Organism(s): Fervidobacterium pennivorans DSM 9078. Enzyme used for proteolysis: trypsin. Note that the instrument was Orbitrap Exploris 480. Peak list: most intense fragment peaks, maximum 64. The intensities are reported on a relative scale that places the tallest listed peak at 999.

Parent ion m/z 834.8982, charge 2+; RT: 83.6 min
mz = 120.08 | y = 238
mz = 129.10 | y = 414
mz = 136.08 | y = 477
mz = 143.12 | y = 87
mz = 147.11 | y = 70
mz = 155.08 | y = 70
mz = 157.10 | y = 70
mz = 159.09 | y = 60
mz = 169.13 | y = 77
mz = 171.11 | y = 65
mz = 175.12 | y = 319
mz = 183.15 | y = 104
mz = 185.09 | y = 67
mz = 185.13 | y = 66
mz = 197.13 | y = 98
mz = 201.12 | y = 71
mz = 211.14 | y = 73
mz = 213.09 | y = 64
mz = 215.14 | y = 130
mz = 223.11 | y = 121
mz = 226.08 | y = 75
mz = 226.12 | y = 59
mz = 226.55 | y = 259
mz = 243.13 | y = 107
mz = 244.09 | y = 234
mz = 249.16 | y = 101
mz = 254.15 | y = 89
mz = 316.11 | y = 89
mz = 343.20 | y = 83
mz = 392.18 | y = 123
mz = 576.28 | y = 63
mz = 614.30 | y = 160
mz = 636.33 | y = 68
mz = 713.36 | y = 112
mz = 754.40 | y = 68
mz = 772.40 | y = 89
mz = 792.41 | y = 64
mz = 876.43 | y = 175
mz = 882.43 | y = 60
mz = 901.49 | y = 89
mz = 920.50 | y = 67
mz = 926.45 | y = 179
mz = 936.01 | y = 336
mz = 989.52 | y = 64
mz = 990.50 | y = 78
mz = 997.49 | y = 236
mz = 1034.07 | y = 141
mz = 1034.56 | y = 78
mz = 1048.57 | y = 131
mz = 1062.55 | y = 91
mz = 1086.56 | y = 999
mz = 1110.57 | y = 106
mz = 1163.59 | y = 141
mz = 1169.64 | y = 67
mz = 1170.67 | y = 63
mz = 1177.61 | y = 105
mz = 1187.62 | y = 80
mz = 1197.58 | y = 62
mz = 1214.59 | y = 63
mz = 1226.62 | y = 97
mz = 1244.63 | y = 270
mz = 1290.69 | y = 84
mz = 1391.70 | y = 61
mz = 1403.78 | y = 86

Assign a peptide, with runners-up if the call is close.
SSSYGTPLYVYFER, 99%

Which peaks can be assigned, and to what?
120.08 [imm(F)], 136.08 [imm(Y)], 175.12 [y1], 244.09 [b3-18], 614.30 [y4], 713.36 [y5], 876.43 [y6], 989.52 [y7], 1086.56 [y8], 1187.62 [y9], 1226.62 [y10-18], 1244.63 [y10]

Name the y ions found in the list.
y1, y4, y5, y6, y7, y8, y9 and y10.

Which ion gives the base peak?
Assignment for m/z 1086.56: y8, i.e. the last 8 residues (PLYVYFER), charge 1+.

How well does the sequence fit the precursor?
The m/z calculates to 834.8988, so the error is -0.8 ppm.

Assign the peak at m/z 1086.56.
It is y8 at m/z 1086.56: the last 8 residues (PLYVYFER), charge 1+.